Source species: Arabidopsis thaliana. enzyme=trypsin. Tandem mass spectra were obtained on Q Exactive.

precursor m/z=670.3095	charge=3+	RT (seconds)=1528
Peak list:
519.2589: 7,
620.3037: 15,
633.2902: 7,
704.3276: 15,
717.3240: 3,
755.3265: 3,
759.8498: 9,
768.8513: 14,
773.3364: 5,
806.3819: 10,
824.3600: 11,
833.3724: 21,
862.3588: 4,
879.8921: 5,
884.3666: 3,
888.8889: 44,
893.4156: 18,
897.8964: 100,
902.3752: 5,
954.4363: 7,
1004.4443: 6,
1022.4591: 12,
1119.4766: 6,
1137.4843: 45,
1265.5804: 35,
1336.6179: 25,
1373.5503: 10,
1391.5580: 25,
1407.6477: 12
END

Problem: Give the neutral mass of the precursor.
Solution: Take the m/z, subtract 1.00728, multiply what remains by 3, and you get 2007.907 Da.

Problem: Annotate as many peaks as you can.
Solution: y(4) 519.2589, y(5) 620.3037, y(10)^2+ 633.2902, y(12)^2+ 704.3276, y(13)-18^2+ 759.8498, y(13)^2+ 768.8513, y(6) 806.3819, y(14)-18^2+ 824.3600, y(14)^2+ 833.3724, y(15)-18^2+ 888.8889, y(7) 893.4156, y(15)^2+ 897.8964, y(16)^2+ 954.4363, y(8)-18 1004.4443, y(8) 1022.4591, y(9)-18 1119.4766, y(9) 1137.4843, y(10) 1265.5804, y(11) 1336.6179, y(12) 1407.6477

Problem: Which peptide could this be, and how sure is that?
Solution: TIEEEAAKDESWTDWAK
Match probability: 99%

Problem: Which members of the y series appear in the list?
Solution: y4, y5, y6, y7, y8, y9, y10, y11, y12, y13, y14, y15 and y16.

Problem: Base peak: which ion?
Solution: The peak at m/z 897.8964 belongs to y(15)^2+, i.e. the last 15 residues (EEEAAKDESWTDWAK), charge 2+.

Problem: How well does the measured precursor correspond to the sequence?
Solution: That is an error of +0.3 ppm, since the calculated m/z is 670.3093.

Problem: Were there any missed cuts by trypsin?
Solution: 1; cleavage was missed after K8.